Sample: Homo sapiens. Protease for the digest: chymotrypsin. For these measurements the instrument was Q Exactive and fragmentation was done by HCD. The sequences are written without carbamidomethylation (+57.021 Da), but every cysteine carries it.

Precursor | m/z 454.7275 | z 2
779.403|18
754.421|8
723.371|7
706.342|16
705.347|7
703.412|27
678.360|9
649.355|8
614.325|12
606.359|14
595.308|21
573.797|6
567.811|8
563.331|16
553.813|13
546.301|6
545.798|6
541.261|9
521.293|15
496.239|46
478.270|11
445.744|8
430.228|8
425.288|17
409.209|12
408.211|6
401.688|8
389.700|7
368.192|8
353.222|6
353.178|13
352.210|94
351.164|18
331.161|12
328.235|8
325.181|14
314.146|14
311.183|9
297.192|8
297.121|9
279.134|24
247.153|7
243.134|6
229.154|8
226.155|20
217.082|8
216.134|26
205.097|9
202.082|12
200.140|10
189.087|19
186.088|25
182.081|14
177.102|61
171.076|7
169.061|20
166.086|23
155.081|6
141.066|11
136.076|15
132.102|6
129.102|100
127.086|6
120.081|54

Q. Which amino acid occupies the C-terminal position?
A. Phenylalanine, i.e. F.

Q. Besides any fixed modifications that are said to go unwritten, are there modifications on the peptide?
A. Modifications to report: none.

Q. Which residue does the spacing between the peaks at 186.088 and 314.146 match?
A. Taking the difference yields 128.058, in agreement with glutamine (Q), residue mass 128.059.

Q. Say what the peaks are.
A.
ion	m/z
y1	166.086
y3	409.209
y4	496.239
y5	595.308
y6	723.371
b2	186.088
b3	314.146
y6-NH3	706.342
y6-H2O^2	353.178
b2-NH3	169.061
b3-NH3	297.121
int SKD	331.161
int VSKD	430.228
imm F	120.081

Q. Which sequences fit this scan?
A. ANQVSKDF
Reliability: 0.99
Also possible: none